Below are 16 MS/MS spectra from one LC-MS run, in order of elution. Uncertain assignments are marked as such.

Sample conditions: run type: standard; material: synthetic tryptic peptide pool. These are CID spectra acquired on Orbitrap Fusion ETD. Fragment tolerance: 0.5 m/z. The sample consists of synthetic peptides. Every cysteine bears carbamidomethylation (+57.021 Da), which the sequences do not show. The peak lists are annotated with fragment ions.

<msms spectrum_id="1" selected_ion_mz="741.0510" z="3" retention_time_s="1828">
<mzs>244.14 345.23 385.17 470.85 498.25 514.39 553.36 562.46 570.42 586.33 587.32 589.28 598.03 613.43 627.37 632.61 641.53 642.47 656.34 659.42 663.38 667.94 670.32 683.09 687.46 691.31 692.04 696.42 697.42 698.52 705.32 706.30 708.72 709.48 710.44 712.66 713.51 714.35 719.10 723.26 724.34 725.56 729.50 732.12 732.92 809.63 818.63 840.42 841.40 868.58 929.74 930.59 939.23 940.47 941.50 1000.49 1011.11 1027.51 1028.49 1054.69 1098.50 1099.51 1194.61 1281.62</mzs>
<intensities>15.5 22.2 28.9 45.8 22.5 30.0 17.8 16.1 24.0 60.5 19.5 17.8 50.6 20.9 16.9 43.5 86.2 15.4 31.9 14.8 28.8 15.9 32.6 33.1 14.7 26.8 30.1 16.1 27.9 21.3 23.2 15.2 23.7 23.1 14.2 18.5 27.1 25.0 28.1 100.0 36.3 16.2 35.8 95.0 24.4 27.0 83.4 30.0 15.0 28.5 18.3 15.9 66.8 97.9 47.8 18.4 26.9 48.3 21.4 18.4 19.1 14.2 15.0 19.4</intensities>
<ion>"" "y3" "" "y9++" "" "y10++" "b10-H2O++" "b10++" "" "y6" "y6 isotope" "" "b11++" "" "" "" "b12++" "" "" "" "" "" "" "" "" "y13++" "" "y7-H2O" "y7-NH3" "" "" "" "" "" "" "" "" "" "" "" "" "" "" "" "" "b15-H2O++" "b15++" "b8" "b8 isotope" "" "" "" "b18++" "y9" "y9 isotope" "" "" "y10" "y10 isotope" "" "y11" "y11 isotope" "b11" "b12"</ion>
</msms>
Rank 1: GLGLQRQSPWASPEQPGSPTK, 90%

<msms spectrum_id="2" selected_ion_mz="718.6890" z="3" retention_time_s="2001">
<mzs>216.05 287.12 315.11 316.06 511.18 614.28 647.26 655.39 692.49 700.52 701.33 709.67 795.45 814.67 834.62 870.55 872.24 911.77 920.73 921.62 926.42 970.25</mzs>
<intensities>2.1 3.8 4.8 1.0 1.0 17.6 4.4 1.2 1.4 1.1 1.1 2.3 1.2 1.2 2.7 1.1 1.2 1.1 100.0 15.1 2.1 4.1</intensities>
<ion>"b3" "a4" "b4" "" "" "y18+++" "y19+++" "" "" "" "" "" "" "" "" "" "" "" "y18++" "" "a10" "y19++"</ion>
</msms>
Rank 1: SGAVPDALDQSGYGPLHTAAAR, 60%

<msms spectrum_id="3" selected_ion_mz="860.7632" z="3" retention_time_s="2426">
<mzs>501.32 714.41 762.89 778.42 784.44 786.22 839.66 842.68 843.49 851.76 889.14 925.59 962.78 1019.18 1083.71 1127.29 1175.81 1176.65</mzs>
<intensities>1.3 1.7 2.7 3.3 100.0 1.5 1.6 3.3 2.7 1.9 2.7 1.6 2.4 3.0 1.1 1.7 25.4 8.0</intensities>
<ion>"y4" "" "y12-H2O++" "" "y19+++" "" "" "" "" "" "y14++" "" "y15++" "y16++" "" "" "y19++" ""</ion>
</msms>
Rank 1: TEPSEIM[Oxidation]PHIYNYLIFDKPEK, 90%

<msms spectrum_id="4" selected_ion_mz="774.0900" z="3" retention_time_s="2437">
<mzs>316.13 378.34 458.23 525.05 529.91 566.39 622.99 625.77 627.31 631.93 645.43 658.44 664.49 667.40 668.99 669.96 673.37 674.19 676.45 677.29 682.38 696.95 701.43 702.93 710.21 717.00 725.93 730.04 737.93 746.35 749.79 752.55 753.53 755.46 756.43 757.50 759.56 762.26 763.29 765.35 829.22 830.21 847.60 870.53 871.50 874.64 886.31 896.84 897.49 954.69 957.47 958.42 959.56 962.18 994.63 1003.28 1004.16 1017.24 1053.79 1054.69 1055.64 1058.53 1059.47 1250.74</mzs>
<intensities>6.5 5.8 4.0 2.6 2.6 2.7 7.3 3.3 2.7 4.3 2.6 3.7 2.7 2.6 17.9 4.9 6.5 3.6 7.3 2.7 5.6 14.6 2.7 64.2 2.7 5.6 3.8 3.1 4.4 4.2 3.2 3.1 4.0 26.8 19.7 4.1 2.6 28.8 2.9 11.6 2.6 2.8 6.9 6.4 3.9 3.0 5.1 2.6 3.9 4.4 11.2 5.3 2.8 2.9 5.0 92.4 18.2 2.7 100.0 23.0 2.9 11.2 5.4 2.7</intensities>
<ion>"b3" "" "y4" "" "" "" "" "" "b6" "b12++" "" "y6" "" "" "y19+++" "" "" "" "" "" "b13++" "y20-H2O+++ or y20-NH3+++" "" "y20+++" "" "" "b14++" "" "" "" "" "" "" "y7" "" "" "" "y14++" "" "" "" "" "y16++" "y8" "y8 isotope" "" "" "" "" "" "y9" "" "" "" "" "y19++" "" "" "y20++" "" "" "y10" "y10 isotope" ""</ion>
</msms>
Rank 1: TITPDVGLHQSLTSDPTVAVLR, 99%

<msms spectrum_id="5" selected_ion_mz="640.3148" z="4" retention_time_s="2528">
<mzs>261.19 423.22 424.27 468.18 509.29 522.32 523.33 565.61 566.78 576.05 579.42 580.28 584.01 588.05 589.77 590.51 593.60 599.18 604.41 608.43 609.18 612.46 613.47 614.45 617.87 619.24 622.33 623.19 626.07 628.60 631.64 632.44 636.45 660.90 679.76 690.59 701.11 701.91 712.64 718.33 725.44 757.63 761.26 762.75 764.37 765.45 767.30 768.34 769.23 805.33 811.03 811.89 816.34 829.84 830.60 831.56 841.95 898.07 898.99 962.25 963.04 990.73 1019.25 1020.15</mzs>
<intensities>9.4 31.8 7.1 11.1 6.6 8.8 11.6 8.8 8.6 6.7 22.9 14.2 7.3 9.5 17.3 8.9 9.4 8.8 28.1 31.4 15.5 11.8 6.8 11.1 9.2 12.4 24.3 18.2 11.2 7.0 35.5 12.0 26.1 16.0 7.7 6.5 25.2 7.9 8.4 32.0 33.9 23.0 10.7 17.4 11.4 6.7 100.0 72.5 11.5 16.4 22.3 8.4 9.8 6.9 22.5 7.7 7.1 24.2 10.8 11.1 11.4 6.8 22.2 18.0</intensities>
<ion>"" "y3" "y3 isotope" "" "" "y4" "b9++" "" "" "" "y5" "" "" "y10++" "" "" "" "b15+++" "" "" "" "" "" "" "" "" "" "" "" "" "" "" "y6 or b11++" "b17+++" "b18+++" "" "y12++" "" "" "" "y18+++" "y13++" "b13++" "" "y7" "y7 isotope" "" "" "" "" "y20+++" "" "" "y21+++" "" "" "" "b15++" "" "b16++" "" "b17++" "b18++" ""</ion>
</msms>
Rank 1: AGQESQHCFLLLHCLQGGVFTR, 99%

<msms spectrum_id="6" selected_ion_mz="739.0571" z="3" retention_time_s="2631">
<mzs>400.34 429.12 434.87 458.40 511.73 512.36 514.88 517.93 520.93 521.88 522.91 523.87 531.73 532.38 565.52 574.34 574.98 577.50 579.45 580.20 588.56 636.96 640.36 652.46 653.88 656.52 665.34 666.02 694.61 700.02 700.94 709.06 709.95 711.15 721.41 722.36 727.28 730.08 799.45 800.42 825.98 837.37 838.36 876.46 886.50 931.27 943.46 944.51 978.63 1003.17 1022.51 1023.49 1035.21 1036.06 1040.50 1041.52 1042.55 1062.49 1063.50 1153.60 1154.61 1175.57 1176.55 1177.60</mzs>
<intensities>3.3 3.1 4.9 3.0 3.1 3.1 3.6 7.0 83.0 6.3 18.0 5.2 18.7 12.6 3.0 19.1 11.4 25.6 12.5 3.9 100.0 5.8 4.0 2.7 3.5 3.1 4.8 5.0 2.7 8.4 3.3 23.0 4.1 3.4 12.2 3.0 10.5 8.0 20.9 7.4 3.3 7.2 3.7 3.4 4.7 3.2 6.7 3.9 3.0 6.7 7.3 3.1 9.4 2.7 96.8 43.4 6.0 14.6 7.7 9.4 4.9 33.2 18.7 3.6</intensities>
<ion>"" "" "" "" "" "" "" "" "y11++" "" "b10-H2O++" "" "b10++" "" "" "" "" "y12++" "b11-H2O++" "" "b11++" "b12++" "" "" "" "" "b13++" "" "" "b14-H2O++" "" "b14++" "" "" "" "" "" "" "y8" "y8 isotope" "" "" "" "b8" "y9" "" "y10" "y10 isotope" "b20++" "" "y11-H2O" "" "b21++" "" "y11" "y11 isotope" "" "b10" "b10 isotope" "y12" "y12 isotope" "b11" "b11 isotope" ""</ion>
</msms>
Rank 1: GHGPVWIESVLPGSPADNAALK, 90%

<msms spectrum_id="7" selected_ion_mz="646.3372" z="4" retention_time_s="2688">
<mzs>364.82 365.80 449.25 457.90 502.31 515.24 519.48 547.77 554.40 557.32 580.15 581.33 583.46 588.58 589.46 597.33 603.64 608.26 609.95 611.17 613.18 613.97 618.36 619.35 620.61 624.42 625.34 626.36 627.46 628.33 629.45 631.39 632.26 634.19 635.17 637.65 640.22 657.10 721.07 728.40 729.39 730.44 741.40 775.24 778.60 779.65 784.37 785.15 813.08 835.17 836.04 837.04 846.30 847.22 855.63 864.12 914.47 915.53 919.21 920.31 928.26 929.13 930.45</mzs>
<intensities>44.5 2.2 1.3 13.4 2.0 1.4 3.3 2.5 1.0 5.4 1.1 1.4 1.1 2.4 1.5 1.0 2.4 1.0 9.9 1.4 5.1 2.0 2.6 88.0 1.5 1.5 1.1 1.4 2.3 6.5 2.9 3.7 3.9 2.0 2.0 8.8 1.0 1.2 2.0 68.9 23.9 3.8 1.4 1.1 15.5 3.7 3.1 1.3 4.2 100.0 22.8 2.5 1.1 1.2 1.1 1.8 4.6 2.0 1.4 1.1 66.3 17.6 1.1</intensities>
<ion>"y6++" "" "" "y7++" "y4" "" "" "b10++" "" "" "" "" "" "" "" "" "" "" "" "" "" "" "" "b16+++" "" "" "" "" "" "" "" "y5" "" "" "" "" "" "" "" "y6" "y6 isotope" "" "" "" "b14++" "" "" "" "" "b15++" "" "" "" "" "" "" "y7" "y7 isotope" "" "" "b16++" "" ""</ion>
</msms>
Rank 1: VAKPPVMSFHFAQDLWPEQNIK, 99%

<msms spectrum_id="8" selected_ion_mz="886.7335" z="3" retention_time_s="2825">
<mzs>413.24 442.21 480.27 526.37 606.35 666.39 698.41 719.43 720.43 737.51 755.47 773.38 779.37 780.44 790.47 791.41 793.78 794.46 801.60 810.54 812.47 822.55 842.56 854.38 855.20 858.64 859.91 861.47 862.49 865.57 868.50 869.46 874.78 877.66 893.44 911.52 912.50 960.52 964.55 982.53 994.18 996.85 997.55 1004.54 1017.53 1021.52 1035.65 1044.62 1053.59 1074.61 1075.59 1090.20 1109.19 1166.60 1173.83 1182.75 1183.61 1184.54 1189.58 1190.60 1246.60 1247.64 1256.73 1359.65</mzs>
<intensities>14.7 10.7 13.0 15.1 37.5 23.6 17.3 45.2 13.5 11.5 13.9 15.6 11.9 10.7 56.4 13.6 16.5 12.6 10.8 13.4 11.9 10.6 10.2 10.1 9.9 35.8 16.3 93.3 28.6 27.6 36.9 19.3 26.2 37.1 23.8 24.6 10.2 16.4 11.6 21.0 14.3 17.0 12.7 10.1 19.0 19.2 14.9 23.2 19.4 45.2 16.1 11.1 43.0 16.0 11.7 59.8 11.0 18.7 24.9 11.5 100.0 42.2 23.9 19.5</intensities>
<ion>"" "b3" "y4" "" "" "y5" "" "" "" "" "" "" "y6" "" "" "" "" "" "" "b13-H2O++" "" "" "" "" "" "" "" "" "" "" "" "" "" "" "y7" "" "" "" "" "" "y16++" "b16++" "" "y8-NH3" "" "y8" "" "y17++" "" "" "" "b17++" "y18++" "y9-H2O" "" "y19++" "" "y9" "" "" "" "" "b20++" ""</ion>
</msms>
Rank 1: M[Oxidation]FFETNENKDTTYQNLWDAFK, 99%

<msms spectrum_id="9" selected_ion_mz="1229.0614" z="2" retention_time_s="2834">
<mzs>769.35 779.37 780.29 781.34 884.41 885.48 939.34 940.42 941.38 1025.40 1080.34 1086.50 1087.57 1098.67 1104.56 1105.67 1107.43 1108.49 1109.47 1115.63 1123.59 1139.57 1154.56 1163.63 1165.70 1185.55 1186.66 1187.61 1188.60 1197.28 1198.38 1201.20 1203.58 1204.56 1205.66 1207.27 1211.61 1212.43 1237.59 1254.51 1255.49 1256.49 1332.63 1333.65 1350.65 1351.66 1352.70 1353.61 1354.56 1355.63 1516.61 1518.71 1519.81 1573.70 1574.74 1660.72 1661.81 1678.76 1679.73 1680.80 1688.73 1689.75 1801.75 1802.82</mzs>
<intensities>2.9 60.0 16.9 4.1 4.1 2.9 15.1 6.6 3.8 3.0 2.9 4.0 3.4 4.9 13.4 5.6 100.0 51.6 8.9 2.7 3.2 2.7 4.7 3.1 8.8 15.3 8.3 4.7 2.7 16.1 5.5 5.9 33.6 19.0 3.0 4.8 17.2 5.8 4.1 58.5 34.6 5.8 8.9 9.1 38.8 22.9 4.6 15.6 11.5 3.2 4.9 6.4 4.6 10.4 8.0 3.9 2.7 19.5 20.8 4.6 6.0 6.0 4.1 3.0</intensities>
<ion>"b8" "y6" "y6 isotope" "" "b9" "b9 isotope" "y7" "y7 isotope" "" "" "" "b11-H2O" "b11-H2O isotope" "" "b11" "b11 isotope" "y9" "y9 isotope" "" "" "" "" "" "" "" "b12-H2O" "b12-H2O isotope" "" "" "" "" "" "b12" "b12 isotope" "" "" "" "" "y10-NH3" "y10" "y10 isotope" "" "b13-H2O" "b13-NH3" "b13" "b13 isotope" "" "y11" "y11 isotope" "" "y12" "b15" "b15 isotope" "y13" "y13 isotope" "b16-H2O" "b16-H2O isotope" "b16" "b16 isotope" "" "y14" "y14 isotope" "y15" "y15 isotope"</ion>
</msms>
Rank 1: AALGDEVLDGYVFPACPPCSYR, 90%

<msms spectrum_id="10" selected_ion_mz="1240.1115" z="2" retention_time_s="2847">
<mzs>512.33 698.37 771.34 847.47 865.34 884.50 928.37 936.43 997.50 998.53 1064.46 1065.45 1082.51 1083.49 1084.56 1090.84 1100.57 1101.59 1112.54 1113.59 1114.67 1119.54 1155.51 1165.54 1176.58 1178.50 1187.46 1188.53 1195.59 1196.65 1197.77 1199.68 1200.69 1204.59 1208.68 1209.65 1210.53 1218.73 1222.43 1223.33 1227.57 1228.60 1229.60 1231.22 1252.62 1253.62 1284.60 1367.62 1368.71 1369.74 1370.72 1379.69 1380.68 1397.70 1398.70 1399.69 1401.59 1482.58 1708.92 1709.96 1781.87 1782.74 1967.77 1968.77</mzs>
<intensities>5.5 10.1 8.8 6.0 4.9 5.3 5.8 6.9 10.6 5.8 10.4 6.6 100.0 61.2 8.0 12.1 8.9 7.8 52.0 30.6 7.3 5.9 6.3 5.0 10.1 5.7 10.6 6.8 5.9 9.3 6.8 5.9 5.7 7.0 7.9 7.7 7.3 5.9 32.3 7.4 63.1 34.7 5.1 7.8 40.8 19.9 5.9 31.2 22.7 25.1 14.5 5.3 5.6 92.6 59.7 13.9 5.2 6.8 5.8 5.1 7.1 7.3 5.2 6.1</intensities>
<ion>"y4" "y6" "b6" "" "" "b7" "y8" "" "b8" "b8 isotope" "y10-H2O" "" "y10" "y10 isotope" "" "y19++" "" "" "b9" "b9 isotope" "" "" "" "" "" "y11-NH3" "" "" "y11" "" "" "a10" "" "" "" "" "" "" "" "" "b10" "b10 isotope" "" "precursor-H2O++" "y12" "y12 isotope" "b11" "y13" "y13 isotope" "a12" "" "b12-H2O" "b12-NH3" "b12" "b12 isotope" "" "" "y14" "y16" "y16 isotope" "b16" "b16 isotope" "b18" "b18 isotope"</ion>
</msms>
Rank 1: VAERWELLDDGIPGTEGEFFAK, 99%

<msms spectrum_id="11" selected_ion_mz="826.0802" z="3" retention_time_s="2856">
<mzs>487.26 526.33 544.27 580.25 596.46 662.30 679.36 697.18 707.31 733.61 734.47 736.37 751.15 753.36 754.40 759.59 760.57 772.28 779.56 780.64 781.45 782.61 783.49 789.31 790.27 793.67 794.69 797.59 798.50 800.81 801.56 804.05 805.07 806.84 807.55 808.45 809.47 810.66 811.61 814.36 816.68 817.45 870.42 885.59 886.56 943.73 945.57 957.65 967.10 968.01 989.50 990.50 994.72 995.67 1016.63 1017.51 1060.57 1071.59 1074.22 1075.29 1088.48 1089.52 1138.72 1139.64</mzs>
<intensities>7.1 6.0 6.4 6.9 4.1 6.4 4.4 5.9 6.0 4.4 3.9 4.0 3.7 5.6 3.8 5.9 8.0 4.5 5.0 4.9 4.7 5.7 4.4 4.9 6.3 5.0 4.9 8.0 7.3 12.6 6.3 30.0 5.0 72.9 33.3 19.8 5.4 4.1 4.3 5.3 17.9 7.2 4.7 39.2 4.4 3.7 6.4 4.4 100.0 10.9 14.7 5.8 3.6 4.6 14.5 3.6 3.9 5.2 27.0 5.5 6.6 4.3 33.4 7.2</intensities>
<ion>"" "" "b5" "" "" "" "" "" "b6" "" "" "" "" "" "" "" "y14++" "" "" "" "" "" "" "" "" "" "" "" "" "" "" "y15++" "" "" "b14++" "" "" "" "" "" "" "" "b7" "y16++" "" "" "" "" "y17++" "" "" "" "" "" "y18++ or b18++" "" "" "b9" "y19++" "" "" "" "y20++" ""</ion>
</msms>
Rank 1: SLEDVYYSNLTSELKMTGLQGK, 90%

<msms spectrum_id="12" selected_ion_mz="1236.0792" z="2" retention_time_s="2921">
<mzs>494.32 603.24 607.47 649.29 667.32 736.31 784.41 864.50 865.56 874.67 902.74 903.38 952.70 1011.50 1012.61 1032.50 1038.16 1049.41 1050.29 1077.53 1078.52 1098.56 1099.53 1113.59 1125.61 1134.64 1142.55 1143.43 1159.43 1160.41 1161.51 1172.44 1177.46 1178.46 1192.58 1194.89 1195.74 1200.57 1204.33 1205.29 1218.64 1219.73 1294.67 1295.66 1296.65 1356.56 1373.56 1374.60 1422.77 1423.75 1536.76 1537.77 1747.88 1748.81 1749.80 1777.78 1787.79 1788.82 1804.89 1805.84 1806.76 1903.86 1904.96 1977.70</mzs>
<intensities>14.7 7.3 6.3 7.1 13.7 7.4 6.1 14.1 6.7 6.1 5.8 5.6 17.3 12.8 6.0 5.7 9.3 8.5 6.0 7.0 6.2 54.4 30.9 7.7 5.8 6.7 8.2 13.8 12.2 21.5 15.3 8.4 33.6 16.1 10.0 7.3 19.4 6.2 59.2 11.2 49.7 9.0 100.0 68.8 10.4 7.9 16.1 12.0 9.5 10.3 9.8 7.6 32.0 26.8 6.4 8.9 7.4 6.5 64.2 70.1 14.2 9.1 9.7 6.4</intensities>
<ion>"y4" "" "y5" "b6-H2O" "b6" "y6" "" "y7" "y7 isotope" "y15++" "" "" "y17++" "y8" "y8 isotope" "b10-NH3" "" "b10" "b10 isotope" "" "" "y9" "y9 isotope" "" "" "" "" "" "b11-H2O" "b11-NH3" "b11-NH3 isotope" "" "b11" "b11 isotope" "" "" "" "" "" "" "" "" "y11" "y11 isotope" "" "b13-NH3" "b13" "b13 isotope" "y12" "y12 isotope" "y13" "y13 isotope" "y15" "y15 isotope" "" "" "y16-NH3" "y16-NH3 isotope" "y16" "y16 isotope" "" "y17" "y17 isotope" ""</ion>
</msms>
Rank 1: M[Oxidation]GFTDVGPNNQPVSFQEIFEAK, 99%

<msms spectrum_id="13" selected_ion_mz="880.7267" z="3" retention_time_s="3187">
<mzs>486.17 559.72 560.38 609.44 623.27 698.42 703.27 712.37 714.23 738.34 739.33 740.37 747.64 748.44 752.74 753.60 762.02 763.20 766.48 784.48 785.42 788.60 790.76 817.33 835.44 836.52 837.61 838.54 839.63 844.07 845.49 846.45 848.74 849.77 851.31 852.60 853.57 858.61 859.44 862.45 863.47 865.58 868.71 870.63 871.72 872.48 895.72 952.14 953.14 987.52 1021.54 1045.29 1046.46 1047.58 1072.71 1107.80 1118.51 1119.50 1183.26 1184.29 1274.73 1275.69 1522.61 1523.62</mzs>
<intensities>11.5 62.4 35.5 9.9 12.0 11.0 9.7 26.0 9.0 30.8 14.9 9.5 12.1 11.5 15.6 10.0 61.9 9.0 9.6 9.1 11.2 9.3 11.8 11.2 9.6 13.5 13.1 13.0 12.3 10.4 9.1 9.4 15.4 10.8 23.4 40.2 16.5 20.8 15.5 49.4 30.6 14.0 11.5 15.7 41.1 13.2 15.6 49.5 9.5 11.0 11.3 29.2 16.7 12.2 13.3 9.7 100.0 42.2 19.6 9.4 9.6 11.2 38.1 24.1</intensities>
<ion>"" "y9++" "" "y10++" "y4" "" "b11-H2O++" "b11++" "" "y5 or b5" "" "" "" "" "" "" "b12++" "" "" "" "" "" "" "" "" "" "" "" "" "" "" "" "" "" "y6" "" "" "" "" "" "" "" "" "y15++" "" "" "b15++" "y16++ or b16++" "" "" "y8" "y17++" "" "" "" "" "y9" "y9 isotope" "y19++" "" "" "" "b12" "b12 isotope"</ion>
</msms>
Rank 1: DCEFWYSLHGQVPGLLDWDM[Oxidation]R, 98%

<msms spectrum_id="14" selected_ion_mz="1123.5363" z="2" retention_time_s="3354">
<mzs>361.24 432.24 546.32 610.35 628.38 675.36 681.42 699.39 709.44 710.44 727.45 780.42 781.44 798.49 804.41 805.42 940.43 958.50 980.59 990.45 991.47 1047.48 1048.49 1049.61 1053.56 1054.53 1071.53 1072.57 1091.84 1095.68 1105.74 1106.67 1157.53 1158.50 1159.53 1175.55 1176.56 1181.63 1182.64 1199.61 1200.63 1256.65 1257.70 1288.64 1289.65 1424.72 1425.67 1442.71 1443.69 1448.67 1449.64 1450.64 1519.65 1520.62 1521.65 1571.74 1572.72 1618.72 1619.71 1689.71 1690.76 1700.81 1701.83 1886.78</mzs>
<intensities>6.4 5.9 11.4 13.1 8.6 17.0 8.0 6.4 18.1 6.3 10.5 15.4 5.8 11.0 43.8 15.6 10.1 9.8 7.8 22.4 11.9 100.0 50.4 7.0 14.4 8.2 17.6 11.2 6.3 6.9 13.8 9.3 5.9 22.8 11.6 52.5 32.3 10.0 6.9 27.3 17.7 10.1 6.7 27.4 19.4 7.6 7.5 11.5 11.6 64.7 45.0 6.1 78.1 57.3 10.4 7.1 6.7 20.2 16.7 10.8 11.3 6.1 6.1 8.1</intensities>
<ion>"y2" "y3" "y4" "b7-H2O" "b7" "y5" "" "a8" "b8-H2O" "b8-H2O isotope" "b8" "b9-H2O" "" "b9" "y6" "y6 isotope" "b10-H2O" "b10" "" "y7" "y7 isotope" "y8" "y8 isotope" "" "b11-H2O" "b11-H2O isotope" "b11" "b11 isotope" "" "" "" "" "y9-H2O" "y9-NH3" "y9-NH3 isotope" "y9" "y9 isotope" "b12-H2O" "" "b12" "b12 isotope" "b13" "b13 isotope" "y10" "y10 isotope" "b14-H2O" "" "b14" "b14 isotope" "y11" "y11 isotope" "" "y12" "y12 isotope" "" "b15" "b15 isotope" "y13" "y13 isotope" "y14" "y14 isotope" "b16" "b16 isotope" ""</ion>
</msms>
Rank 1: VGTVAEAVACIQGWEENAWR, 99%

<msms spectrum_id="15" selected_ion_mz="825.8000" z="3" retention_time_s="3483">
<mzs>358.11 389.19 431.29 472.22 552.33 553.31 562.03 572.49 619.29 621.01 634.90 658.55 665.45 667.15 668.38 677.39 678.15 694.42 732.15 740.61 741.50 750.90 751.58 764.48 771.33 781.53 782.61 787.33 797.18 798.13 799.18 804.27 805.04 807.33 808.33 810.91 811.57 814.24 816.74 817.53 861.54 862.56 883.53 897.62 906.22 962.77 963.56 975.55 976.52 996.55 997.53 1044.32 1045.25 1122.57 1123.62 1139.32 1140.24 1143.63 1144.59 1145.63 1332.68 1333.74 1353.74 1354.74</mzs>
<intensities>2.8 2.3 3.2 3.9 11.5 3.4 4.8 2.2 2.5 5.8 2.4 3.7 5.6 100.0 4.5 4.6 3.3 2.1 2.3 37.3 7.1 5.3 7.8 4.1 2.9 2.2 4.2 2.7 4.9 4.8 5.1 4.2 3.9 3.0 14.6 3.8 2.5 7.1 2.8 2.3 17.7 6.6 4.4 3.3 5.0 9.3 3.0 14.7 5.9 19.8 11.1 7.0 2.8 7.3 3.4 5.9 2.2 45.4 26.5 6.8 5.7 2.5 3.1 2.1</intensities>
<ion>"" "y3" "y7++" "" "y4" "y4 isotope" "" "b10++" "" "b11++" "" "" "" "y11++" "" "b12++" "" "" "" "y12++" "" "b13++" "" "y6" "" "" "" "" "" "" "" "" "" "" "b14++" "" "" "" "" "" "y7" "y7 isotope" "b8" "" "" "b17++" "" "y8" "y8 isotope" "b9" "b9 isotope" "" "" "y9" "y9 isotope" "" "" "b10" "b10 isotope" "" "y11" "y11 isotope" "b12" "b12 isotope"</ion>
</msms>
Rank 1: VVSLFHTVIFPLM[Oxidation]NPVIYTLR, 99%

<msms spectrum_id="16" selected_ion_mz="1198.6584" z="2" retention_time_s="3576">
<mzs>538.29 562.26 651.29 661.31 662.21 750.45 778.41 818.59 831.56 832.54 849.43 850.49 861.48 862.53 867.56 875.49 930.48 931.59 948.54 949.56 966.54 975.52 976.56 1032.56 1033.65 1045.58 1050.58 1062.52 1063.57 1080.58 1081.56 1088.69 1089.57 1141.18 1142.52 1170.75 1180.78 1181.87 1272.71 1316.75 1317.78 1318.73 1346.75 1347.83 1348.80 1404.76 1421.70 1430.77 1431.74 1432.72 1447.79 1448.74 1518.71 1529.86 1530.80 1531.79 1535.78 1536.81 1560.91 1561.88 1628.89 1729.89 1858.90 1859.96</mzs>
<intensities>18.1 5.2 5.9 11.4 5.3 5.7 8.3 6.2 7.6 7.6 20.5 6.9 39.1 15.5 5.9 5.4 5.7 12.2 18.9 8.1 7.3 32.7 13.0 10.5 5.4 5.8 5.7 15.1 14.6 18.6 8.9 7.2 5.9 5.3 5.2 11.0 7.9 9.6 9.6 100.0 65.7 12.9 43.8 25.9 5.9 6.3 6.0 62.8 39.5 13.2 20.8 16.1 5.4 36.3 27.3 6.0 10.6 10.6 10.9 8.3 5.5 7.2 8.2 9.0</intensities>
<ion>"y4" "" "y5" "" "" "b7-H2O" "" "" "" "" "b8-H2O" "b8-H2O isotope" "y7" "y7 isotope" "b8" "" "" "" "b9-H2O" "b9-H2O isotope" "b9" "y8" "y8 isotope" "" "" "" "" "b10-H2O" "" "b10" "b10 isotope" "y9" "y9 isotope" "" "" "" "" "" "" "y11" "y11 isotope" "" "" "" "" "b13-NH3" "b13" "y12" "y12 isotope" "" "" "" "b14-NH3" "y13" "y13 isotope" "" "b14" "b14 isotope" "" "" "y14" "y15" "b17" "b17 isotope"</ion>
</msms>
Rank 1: VASVFYTVVNPMLNPLIYSLR, 99%